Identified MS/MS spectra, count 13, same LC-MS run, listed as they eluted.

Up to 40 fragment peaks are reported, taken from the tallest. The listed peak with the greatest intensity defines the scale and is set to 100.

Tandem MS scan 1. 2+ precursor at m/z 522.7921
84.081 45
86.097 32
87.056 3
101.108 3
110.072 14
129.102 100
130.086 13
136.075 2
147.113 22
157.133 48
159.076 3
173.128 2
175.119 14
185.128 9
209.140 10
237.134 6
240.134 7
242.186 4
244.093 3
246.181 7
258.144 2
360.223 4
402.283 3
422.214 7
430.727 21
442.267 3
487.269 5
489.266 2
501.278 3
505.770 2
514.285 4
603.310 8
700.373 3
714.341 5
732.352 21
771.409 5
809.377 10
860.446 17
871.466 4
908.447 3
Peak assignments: y1+ 147.113, y2+ 246.181, y3+ 360.223, y4+ 489.266, y5+ 603.310, y6+ 732.352, y7+ 860.446, y7++ 430.727, y8++ 487.269, b2+ 185.128, b4+ 442.267, y1-H2O+ 129.102, y1-NH3+ 130.086, y6-H2O+ 714.341, y7-NH3++ 422.214, a2+ 157.133, KE-H2O internal 240.134, LK internal 242.186, EN internal 244.093, KE internal 258.144, K-NH3 immonium 84.081, L/I immonium 86.097, N immonium 87.056, K immonium 101.108
Possible identities:
1. ALKENENVK (prob. 90%)

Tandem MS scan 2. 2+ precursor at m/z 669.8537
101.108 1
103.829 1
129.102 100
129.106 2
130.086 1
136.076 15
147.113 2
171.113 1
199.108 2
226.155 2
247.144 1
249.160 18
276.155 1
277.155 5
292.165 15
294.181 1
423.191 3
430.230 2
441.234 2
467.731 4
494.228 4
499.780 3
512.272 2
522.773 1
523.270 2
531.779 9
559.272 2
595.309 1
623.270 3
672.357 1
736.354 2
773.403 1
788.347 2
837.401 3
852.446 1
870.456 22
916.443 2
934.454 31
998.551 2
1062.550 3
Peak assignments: y1+ 147.113, y2+ 276.155, y3+ 423.191, y4+ 494.228, y5+ 623.270, y6+ 736.354, y7+ 837.401, y8+ 934.454, y8++ 467.731, y9+ 1062.550, y9++ 531.779, b2+ 277.155, y1-H2O+ 129.102, y1-NH3+ 130.086, y4-CH4SO+ 430.230, y5-CH4SO+ 559.272, y6-CH4SO+ 672.357, y7-CH4SO+ 773.403, y8-CH4SO+ 870.456, y8-H2O+ 916.443, y9-CH4SO+ 998.551, y9-CH4SO++ 499.780, y9-H2O++ 522.773, b9-H2O++ 523.270, a2+ 249.160, PTIE internal 441.234, PTIEA internal 512.272, K immonium 101.108, Y immonium 136.076
Possible identities:
1. IYKPTIEAM(+15.99)EK (prob. 99%)

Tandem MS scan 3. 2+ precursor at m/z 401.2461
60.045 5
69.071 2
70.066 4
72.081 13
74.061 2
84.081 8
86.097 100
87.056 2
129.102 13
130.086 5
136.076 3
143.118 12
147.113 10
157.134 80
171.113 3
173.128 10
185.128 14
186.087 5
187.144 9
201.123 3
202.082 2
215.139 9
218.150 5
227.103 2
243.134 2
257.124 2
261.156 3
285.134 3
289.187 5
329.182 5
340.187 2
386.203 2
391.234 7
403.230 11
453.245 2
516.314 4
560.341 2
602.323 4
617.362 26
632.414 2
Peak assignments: y1+ 147.113, y2+ 218.150, y3+ 289.187, y4+ 403.230, y5+ 516.314, y6+ 617.362, b2+ 185.128, y1-H2O+ 129.102, y1-NH3+ 130.086, y2-NH3+ 201.123, y4-NH3+ 386.203, a2+ 157.134, NA internal 186.087, IT-CO internal 187.144, IT internal 215.139, NAA internal 257.124, TIN internal 329.182, T immonium 74.061, K-NH3 immonium 84.081, L/I immonium 86.097, N immonium 87.056
Possible identities:
1. AITINAAK (prob. 95%)

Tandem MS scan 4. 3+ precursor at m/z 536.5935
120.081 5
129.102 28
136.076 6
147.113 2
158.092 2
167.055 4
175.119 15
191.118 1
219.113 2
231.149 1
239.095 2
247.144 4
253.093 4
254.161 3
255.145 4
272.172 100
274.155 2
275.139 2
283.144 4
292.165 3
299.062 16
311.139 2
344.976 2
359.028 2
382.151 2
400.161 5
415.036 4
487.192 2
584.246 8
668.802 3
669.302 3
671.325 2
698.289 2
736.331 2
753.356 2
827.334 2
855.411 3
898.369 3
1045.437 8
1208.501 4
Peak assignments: y1+ 175.119, y2+ 272.172, y5+ 671.325, y7+ 855.411, b2+ 292.165, b6+ 753.356, b11++ 668.802, y1-NH3+ 158.092, y2-H2O+ 254.161, y2-NH3+ 255.145, b2-H2O+ 274.155, b2-NH3+ 275.139, b6-NH3+ 736.331, FA-CO internal 191.118, FA internal 219.113, YF-CO internal 283.144, YF internal 311.139, HFD internal 400.161, SHFD internal 487.192, PSHFD internal 584.246, F immonium 120.081, Y immonium 136.076, b11++ isotope 669.302
Possible identities:
1. KYFAENPSHFDPR (prob. 90%)

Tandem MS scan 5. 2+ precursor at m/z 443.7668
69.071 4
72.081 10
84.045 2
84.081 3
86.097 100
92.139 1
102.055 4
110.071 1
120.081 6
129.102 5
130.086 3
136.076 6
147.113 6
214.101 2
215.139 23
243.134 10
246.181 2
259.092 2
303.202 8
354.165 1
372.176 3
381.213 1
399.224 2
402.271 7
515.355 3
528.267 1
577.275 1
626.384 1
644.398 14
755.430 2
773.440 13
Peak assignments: y1+ 147.113, y2+ 246.181, y3+ 303.202, y4+ 402.271, y5+ 515.355, y6+ 644.398, y7+ 773.440, b2+ 243.134, b3+ 372.176, y1-H2O+ 129.102, y1-NH3+ 130.086, y6-H2O+ 626.384, y7-H2O+ 755.430, b3-H2O+ 354.165, a2+ 215.139, EE internal 259.092, EIVG internal 399.224, V immonium 72.081, E-H2O immonium 84.045, K-NH3 immonium 84.081, L/I immonium 86.097, E immonium 102.055
Possible identities:
1. IEEIVGVK (prob. 98%)

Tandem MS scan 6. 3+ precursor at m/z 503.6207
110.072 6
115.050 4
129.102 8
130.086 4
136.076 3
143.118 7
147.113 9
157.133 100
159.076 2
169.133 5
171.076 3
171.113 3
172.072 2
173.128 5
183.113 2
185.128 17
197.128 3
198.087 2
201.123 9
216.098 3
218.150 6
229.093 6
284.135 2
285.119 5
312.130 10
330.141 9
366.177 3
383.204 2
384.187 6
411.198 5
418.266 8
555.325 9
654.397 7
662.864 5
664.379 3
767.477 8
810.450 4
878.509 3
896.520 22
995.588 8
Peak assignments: y1+ 147.113, y2+ 218.150, y4+ 418.266, y5+ 555.325, y6+ 654.397, y7+ 767.477, y8+ 896.520, y9+ 995.588, y13++ 662.864, b2+ 185.128, y1-H2O+ 129.102, y1-NH3+ 130.086, y2-NH3+ 201.123, y8-H2O+ 878.509, a2+ 157.133, GG internal 115.050, IG-CO internal 143.118, IG internal 171.113, GN internal 172.072, NT-H2O internal 198.087, NT internal 216.098, GGN internal 229.093, GGNT internal 330.141, H immonium 110.072
Possible identities:
1. AIGGNTVEIVHSLAK (prob. 99%)

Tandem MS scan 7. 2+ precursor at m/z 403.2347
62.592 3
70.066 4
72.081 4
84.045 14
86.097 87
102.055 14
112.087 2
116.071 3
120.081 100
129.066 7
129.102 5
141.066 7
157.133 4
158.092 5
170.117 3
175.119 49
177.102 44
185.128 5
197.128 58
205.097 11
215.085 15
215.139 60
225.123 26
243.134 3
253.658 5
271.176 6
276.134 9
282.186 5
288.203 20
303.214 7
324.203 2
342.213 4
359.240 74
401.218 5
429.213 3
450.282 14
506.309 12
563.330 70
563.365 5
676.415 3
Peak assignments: y1+ 175.119, y2+ 288.203, y3+ 359.240, y4+ 506.309, y4++ 253.658, y5+ 563.330, y6+ 676.415, b2+ 243.134, y1-NH3+ 158.092, y2-NH3+ 271.176, y3-NH3+ 342.213, b2-H2O+ 225.123, b4-H2O+ 429.213, a1+ 102.055, a2+ 215.139, AI-CO internal 157.133, GF-CO internal 177.102, AI internal 185.128, GF internal 205.097, GFA internal 276.134, E-H2O immonium 84.045, L/I immonium 86.097, R-NH3 immonium 112.087, F immonium 120.081
Possible identities:
1. ELGFAIR (prob. 99%)

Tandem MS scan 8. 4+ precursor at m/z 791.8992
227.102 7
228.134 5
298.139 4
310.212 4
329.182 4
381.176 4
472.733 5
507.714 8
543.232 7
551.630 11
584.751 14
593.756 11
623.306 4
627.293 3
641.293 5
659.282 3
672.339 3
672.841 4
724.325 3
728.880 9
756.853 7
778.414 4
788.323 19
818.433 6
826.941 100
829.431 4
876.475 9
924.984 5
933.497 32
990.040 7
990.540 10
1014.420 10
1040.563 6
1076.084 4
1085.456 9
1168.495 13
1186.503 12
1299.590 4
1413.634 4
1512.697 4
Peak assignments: y6+ 829.431, y7++ 472.733, y11++ 672.339, y12++ 728.880, y13++ 778.414, y14++ 826.941, y14+++ 551.630, y15++ 876.475, y16++ 933.497, y17++ 990.040, y18++ 1040.563, y19++ 1076.084, b5+ 659.282, b6+ 788.323, b8+ 1014.420, b8++ 507.714, b9+ 1085.456, b9++ 543.232, b10+ 1186.503, b10++ 593.756, b11+ 1299.590, b12+ 1413.634, b13+ 1512.697, b13++ 756.853, y14-NH3++ 818.433, y16-NH3++ 924.984, b6-CH4SO+ 724.325, b10-H2O+ 1168.495, b10-H2O++ 584.751, b11-H2O++ 641.293, PE internal 227.102, IN internal 228.134, PEA internal 298.139, PVL internal 310.212, TIN internal 329.182, y11++ isotope 672.841, y17++ isotope 990.540
Possible identities:
1. RPEEM(+15.99)EPEATINVPVLVGKDDRYYTAR (prob. 99%)

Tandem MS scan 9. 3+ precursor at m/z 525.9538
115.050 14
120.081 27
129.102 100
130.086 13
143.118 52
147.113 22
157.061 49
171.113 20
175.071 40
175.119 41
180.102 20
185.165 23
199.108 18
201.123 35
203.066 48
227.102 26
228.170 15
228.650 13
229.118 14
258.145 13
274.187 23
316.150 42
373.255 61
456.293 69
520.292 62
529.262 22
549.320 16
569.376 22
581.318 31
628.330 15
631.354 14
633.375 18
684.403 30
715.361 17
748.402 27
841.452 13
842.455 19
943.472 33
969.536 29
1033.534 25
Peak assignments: y1+ 175.119, y2+ 274.187, y3+ 373.255, y4+ 520.292, y5+ 633.375, y6+ 748.402, y9+ 1033.534, y10++ 581.318, b2+ 203.066, b3+ 316.150, b7+ 715.361, b9+ 943.472, y4-CH4SO+ 456.293, y5-CH4SO+ 569.376, y6-CH4SO+ 684.403, y9-CH4SO+ 969.536, y10-CH4SO++ 549.320, a2+ 175.071
Possible identities:
1. SDIVKDGIDIM(+15.99)VVR (prob. 99%)

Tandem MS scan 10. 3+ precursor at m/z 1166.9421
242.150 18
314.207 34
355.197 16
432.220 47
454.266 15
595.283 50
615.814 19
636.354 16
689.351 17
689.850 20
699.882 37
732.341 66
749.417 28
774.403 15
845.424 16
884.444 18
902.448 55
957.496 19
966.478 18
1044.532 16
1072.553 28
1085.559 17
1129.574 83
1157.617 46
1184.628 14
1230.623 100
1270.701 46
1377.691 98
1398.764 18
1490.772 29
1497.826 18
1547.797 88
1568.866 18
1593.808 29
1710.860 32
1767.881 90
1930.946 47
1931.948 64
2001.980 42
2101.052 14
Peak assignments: y4+ 432.220, y5+ 595.283, y6+ 732.341, y7+ 845.424, y8+ 902.448, y10+ 1072.553, y11+ 1129.574, y12+ 1230.623, y12++ 615.814, y13+ 1377.691, y13++ 689.351, y14+ 1490.772, y15+ 1547.797, y15++ 774.403, y16+ 1710.860, y17+ 1767.881, y17++ 884.444, y18+ 1930.946, y19+ 2001.980, y20+ 2101.052, b3+ 314.207, b10+ 957.496, b11+ 1044.532, b12+ 1157.617, b13+ 1270.701, b14+ 1398.764, b14++ 699.882, b15+ 1497.826, b15++ 749.417, b16+ 1568.866, b5-H2O+ 454.266, IQ internal 242.150, y13++ isotope 689.850, y18+ isotope 1931.948
Possible identities:
1. TLVSAGADKNSLIQVAYGYGLFTGGLGIHYGAER (prob. 99%)

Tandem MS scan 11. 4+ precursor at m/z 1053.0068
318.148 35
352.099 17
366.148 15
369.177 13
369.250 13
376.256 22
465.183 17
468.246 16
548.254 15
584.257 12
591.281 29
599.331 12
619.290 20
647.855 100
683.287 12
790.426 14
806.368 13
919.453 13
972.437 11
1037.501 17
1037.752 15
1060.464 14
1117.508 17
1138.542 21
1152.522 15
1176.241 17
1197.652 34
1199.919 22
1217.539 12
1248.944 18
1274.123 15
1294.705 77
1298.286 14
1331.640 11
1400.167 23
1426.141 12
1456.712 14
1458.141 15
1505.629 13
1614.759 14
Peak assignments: y3+ 376.256, y10+ 1197.652, y10++ 599.331, y11+ 1294.705, y11++ 647.855, y21++ 1274.123, y22++ 1331.640, y23++ 1400.167, y24++ 1456.712, y29+++ 1138.542, y30+++ 1176.241, y31+++ 1199.919, y32+++ 1248.944, b3+ 318.148, b4+ 465.183, b6+ 683.287, b25++ 1458.141, b25+++ 972.437, b5-CH4SO+ 548.254, b6-CH4SO+ 619.290, GM(+15.99)M(+15.99) internal 352.099, M(+15.99)FA internal 366.148
Possible identities:
1. IGM(+15.99)M(+15.99)FALSVDEALHDNFSDRDELFEPPFSTFEITKK (prob. 90%)

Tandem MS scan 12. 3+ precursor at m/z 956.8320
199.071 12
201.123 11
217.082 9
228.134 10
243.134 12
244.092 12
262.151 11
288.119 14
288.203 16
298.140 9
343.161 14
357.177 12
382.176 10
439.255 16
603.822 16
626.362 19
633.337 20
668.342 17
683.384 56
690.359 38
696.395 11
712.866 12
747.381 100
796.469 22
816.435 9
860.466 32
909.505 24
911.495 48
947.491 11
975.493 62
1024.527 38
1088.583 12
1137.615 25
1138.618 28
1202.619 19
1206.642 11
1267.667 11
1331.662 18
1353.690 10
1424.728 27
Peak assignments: y2+ 288.203, y5+ 633.337, y6+ 690.359, y7+ 747.381, y8+ 860.466, y9+ 975.493, y10+ 1088.583, y11+ 1202.619, y12+ 1331.662, b4+ 439.255, b6+ 696.395, b8+ 909.505, b9+ 1024.527, b10+ 1137.615, b12+ 1353.690, b13+ 1424.728, b13++ 712.866, b17++ 947.491, y6-CH4SO+ 626.362, y7-CH4SO+ 683.384, y8-CH4SO+ 796.469, y9-CH4SO+ 911.495, y11-CH4SO+ 1138.618, y12-CH4SO+ 1267.667, b11-H2O+ 1206.642, b11-H2O++ 603.822, b12-H2O++ 668.342, SE-H2O internal 199.071, LS internal 201.123, SE internal 217.082, NI internal 228.134, IE internal 243.134, EN internal 244.092, SEA internal 288.119, ENV internal 343.161, IEN internal 357.177
Possible identities:
1. (-17.03)-QTILKENVDLSEAIENIDIGGPTM(+15.99)IR (prob. 99%)

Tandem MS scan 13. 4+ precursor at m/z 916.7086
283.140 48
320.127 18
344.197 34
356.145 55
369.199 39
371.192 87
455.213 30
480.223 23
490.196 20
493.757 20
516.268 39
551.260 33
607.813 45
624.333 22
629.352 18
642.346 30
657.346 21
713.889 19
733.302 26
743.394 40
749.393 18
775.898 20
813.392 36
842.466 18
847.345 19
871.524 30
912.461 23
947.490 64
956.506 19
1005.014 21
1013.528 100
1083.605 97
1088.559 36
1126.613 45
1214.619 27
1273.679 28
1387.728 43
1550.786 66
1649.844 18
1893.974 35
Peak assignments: y3+ 369.199, y4+ 516.268, y5+ 629.352, y6+ 743.394, y7+ 842.466, y8+ 956.506, y9+ 1013.528, y10+ 1126.613, y11+ 1273.679, y12+ 1387.728, y13+ 1550.786, y13++ 775.898, y14+ 1649.844, y16+ 1893.974, y16++ 947.490, y19++ 1088.559, b3+ 371.192, b6+ 642.346, b6-H2O+ 624.333, NPA internal 283.140, PFV internal 344.197, PEE internal 356.145, PEEV internal 455.213, YDNP internal 490.196, PEEVYD internal 733.302
Possible identities:
1. IEQIGTPEEVYDNPANPFVYNFLGNVNLFHGR (prob. 99%)

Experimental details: Proteolysis was carried out with trypsin. Acquisition: HCD on Q Exactive.